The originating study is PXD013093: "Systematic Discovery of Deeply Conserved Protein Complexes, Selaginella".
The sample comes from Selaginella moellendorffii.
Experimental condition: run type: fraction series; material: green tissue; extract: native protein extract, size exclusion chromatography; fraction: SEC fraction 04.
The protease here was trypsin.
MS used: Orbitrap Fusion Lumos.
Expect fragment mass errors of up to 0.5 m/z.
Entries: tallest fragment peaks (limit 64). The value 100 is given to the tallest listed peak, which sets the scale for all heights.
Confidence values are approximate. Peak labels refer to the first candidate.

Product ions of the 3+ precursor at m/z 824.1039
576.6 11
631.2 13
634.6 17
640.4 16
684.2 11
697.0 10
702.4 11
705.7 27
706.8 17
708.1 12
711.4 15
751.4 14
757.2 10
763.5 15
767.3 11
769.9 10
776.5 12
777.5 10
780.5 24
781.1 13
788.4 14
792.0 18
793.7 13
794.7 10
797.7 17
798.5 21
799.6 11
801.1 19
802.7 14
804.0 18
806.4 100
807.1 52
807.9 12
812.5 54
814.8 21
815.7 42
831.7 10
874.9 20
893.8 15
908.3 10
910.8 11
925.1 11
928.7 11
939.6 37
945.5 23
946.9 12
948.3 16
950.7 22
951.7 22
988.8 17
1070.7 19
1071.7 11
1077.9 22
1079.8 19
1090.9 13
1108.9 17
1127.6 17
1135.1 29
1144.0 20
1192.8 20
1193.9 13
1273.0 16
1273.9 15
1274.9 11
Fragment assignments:
- y6, 634.6
- y8 +TA, 806.4
- y9 +S, 893.8
- y10 +G, 950.7
- y12 +GT, 1108.9
- y20^2, 948.3
- y23^2 +EYV, 1144.0
- b5, 576.6
- b11, 1192.8
- b22^2, 1077.9
- y7 or b6, 705.7
- b11 isotope, 1193.9
Ranked matches:
1. AIEYVESGMVLGLGTGSTAAFVVAK - high
Modifications: none
Precursor error: +3.0 ppm
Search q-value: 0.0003
Order taken from the database: A1-I2, E3-V5, E6-L11, G12-L13, G14-T15, T18-A19, A20-V22, V23-K25